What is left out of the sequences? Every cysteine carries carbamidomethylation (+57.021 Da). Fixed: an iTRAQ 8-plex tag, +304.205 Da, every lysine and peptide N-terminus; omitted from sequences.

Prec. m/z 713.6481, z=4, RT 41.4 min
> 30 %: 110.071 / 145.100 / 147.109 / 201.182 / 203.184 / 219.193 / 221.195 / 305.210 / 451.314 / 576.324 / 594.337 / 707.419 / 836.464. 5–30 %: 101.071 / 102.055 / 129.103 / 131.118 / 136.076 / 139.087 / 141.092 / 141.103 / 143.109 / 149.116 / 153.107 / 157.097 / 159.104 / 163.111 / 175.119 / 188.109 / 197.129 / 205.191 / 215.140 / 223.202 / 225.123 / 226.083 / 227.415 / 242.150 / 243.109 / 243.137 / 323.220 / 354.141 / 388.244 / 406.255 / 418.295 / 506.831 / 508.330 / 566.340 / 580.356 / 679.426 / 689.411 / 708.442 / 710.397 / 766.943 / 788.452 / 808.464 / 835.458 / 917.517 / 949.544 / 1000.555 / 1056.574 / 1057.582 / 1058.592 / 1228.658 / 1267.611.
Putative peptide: TSTLELQNQLDEYKEK
Estimated confidence: secure
Alternative assignments: nothing close
Modifications: only the fixed ones
Theoretical neutral mass: 2850.5743 Da
Error: -3.8 ppm
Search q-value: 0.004
Measured neutral mass: 2850.563 Da
Order not shown by the fragments: S2-T3, Q7-Q9, D11-Y13
Interpreted peaks:
836.464: b5
451.314: y1
594.337: b3
576.324: b3-H2O
707.419: b4
305.210: tag ion
102.055: immonium E
101.071: immonium Q
710.397: y6++
406.255: b1
580.356: y2
136.076: immonium Y
949.544: b6
679.426: a4
808.464: a5
506.831: y3++
689.411: b4-H2O
566.340: a3
766.943: y7++

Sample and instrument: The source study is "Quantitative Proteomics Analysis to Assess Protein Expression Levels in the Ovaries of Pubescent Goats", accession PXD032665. Sample source (organism): Capra hircus. Sample conditions: strain: Anhui white goat; material: ovary; itraq mix: prepubertal and pubertal ovaries. The proteins underwent trypsin digestion. Data acquired on Q Exactive HF.